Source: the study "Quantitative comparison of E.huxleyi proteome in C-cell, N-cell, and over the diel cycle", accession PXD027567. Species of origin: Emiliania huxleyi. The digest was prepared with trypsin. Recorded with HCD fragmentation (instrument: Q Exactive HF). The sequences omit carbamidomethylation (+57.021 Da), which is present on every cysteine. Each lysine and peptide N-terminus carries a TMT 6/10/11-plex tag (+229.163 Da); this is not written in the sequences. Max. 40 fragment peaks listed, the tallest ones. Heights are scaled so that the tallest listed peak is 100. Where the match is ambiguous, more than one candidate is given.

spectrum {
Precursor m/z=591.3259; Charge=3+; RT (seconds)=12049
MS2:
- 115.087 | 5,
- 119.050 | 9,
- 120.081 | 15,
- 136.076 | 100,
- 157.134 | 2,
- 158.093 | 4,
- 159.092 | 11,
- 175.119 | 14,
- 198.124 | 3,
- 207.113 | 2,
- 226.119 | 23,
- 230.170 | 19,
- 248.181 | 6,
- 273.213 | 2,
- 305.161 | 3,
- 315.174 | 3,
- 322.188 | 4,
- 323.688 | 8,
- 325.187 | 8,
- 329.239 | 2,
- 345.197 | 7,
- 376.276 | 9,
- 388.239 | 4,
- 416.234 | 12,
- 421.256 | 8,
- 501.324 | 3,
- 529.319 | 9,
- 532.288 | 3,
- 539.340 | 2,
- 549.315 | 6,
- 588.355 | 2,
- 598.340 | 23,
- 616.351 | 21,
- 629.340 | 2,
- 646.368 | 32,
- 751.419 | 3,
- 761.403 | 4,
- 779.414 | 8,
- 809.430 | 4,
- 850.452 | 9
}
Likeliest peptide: DALSYALYPQVFR 99%
Elemental formula: C81[13C]4H127N18[15N]O22
Calculated monoisotopic mass: 1770.9508 Da
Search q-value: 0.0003
Ions assigned: 120.081: immonium F | 136.076: immonium Y | 158.093: y1-NH3 | 175.119: y1 | 198.124: int PQ-CO | 226.119: int PQ | 230.170: tag ion | 305.161: y2-NH3 | 315.174: y5-NH3++ | 322.188: y2 | 323.688: y5++ | 325.187: int PQV | 345.197: b1 | 388.239: a2 | 416.234: b2 | 421.256: y3 | 501.324: a3 | 529.319: b3 | 532.288: y4-NH3 | 549.315: y4 | 588.355: a4 | 598.340: b4-H2O | 616.351: b4 | 629.340: y5-NH3 | 646.368: y5 | 751.419: a5 | 761.403: b5-H2O | 779.414: b5 | 809.430: y6 | 850.452: b6